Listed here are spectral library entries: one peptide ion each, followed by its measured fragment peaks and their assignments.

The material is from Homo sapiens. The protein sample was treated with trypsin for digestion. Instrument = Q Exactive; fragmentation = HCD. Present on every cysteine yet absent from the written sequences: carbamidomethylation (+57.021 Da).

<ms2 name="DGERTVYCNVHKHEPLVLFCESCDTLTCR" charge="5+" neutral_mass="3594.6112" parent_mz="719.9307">
<mz_array>248.070 261.159 275.143 276.064 290.080 308.107 335.149 359.102 363.096 374.177 377.112 436.197 437.147 438.195 454.190 463.196 506.712 524.180 549.281 551.279 575.932 588.192 590.192 591.792 592.295 608.284 632.316 636.647 640.649 642.237 645.974 650.327 658.305 668.566 668.819 669.668 670.343 673.320 674.336 678.997 707.369 707.690 712.912 713.330 715.772 716.313 716.526 716.690 728.021 747.344 756.384 765.354 765.715 766.372 767.357 771.390 783.385 785.888 788.721 789.877 809.437 809.735 810.065 819.059 831.732 845.939 846.441 852.735 861.718 862.073 862.406 863.391 876.417 885.079 891.085 907.372 919.959 920.484 925.387 944.434 950.471 960.982 968.467 969.989 982.777 994.408 1002.130 1002.452 1005.515 1010.458 1012.417 1016.459 1017.444 1017.996 1074.539 1123.448 1141.453 1148.070 1194.524 1339.537</mz_array>
<intensity_array>6 4 4 11 14 8 18 13 6 4 13 100 4 5 7 15 7 3 66 4 6 6 4 3 3 4 4 5 3 6 15 59 3 5 6 8 4 4 4 36 8 10 4 4 4 4 4 60 7 16 10 86 58 69 9 5 5 9 16 6 4 4 8 30 7 4 7 4 4 25 43 20 3 17 17 11 5 4 45 4 7 4 8 9 13 10 4 4 4 10 24 5 6 19 17 6 5 11 4 3</intensity_array>
<annotation>"int. SC" "int. LF" "y4^2" "int. CD" "int. CE" "int. FC" "y2" "int. CES-H2O" "int. SCD" "y6-H2O^2" "int. CES" "y3" "int. FCE" "" "y7-H2O^2" "y7^2" "y8^2" "int. FCES" "y4" "" "b14^3" "" "" "" "" "b15^3" "y5-H2O" "" "" "y10-H2O^2" "b16^3" "y5" "" "" "" "" "" "" "" "b17^3" "" "" "" "" "y11-H2O^2" "" "p-NH3^5" "b18^3" "" "y6-H2O" "" "y6" "b19^3" "" "" "" "" "" "" "" "" "" "" "b20^3" "" "" "" "" "" "b21^3" "b21^3 iso1" "b14^2" "" "" "b22^3" "y7-H2O" "" "" "y7" "b23^3" "" "" "b16^2" "" "b24^3" "y8-H2O" "" "" "" "" "y8" "b25^3" "" "b17^2" "b18^2" "y9-H2O" "y9" "b19^2" "b10" ""</annotation>
</ms2>
Match probability: 99%

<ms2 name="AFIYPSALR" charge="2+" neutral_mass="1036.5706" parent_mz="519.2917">
<mz_array>72.081 84.045 84.081 85.011 86.097 87.056 88.040 92.017 101.071 101.108 102.055 110.072 112.087 120.081 129.102 130.065 132.081 133.043 133.060 136.076 147.112 159.091 167.055 175.119 176.020 178.053 185.164 191.118 197.164 210.025 214.191 217.134 219.112 227.175 233.165 239.095 242.188 244.093 247.144 249.159 260.041 270.123 272.165 277.153 287.176 298.118 299.061 305.195 308.044 332.196 337.259 344.976 345.222 353.695 356.274 359.027 377.253 378.257 389.226 391.244 405.251 406.252 408.762 415.038 428.273 446.272 448.777 457.290 474.268 490.338 491.341 500.324 501.213 501.326 502.310 514.803 526.298 536.807 541.203 542.193 543.324 544.660 559.223 570.319 570.814 576.241 579.326 597.406 635.866 669.265 684.373 689.366 692.885 693.391 706.386 711.414 783.309 784.298 815.976 819.471</mz_array>
<intensity_array>16 17 65 3 96 7 4 4 5 4 8 10 2 29 11 4 1 3 1 17 1 1 7 15 3 3 9 41 3 4 4 2 59 3 4 3 2 3 26 16 12 7 15 7 4 6 24 3 6 22 4 3 1 4 2 3 3 4 3 5 5 11 3 6 5 3 3 45 3 4 27 2 3 15 3 8 3 2 4 1 100 3 3 5 2 1 14 8 4 3 2 2 1 3 62 1 3 3 1 38</intensity_array>
<annotation>"" "" "" "" "L/I immonium" "" "" "" "" "" "" "" "R-NH3 immonium" "F immonium" "" "" "" "" "" "Y immonium" "" "" "" "y1" "" "" "" "a2" "" "" "" "" "b2" "" "" "" "" "" "" "int. IY-CO" "" "" "y5^2" "int. IY" "" "" "" "" "" "b3" "" "" "" "y6^2" "" "" "" "" "" "" "" "" "" "" "" "y4" "" "" "" "" "" "" "" "" "" "" "y5-NH3" "" "" "" "y5" "" "" "" "" "" "" "" "" "" "" "y6-NH3" "" "" "y6" "" "" "" "" "y7"</annotation>
</ms2>
Match probability: 98%

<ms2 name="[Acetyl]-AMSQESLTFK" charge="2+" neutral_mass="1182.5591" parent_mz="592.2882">
<mz_array>84.045 84.081 86.097 101.071 102.055 104.053 105.066 110.072 114.055 117.102 120.081 129.102 130.086 133.043 136.076 145.061 147.113 155.117 159.091 169.133 173.128 175.119 181.061 187.108 187.144 191.084 191.118 197.128 198.087 199.180 201.123 210.025 215.139 216.098 219.080 219.113 220.926 228.134 229.118 245.096 258.109 293.159 294.181 297.155 311.171 314.116 323.906 326.171 328.186 332.127 338.917 345.142 370.890 374.212 382.943 383.951 395.229 414.915 417.720 453.230 456.925 457.935 461.732 479.204 508.232 508.303 526.757 527.251 535.260 535.769 537.318 558.311 574.287 583.285 589.225 595.346 614.275 614.855 660.283 706.386 724.388 728.315 747.414 759.348 773.363 835.422 852.444 855.396 857.357 872.428 921.471 922.460 938.443 939.478 949.467 955.476 956.432 964.470 1069.520 1070.525</mz_array>
<intensity_array>16 13 87 21 5 100 3 7 4 4 25 17 5 7 8 3 14 5 5 5 4 8 4 3 9 4 11 5 9 6 30 4 12 9 5 8 5 7 20 21 4 6 11 5 4 5 24 3 4 5 5 4 8 3 6 4 16 12 5 6 5 5 5 7 5 5 9 6 3 6 5 4 4 5 3 17 11 4 4 4 31 7 24 4 7 11 19 3 12 5 3 8 4 48 3 7 17 10 6 6</intensity_array>
<annotation>"E-H2O immonium" "K-NH3 immonium" "L/I immonium" "Q immonium" "E immonium" "M immonium" "" "" "b1" "" "F immonium" "y1-H2O" "y1-NH3" "" "" "" "y1" "" "" "" "int. SL-CO" "" "" "" "int. LT-CO" "int. MS-CO" "" "int. LT-H2O" "int. SQ-H2O" "" "int. SL" "" "int. LT" "int. SQ" "int. MS" "" "" "" "" "b2" "int. QE" "" "y2" "" "" "b3-H2O" "" "" "" "b3" "" "int. SQE" "" "" "" "" "y3" "" "y7-H2O^2" "" "" "" "y8-NH3^2" "" "" "" "y9-H2O^2" "y9-NH3^2" "" "y9^2" "" "" "" "p-H2O^2" "b5" "y5" "" "" "" "y6-H2O" "y6" "" "" "" "" "y7-NH3" "y7" "" "" "" "y8-H2O" "y8-NH3" "" "y8" "" "" "" "" "" "y9"</annotation>
</ms2>
Match probability: 99%

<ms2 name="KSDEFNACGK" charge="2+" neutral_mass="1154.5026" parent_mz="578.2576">
<mz_array>84.081 101.107 129.102 147.112 178.053 204.134 210.025 216.134 221.104 331.158 356.070 364.162 435.201 469.973 549.242 569.253 569.742 570.231 696.312 734.355 825.351 940.380 990.409 1027.413</mz_array>
<intensity_array>100 14 86 17 29 29 58 7 5 5 5 15 5 8 15 8 58 5 19 5 8 25 5 65</intensity_array>
<annotation>"K-NH3 immonium" "a1" "y1-H2O" "y1" "" "y2" "" "b2" "" "b3" "" "y3" "y4" "" "y5" "p-H2O^2" "p-NH3^2" "" "y6" "" "y7" "y8" "" "y9"</annotation>
</ms2>
Match probability: 99%